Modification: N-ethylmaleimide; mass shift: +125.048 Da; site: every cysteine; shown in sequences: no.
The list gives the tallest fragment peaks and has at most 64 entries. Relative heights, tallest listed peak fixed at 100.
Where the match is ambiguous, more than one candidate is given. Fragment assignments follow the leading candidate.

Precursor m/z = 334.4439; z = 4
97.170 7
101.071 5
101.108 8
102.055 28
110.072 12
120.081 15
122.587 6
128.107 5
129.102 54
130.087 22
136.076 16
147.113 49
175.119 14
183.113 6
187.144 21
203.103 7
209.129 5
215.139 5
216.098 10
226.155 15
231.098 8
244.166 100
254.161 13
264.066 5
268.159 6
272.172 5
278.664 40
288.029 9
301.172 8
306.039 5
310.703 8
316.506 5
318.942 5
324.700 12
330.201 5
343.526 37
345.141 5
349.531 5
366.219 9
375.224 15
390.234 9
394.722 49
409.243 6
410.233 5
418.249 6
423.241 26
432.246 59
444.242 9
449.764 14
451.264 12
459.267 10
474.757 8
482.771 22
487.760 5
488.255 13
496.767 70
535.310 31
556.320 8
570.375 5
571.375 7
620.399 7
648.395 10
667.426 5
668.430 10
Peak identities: 147.113 y1, 244.166 y2, 122.587 y2 2+, 535.310 b4, 268.159 b4 2+, 648.395 b5, 324.700 b5 2+, 375.224 b6 2+, 432.246 b7 2+, 496.767 b8 2+, 129.102 y1-H2O, 130.087 y1-NH3, 226.155 y2-H2O, 366.219 b6-H2O 2+, 423.241 b7-H2O 2+, 487.760 b8-H2O 2+, 488.255 b8-NH3 2+, 620.399 a5, 187.144 int IT-CO, 215.139 int IT, 216.098 int TN, 345.141 int TNE, 101.071 Imm-Q, 101.108 Imm-K, 102.055 Imm-E, 110.072 Imm-H
Peptide: LRQHITNEVPK (prob. 99%)
PTMs: none
Chemical formula: C58H99N19O17
Precursor error: -0.1 ppm
Intensity explained: 59%
Bond coverage: 7 of 10
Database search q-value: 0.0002
Measured neutral mass: 1333.746 Da
Order taken from the database: L1-H4

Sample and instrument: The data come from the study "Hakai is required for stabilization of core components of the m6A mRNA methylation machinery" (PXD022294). The sample originates from Drosophila melanogaster. Sample details: strain: S2R+; material: cells; genotype: control knockdown (lacZ dsRNA). Proteins were digested with trypsin. Fragment spectra were generated by HCD and measured on Q Exactive Plus.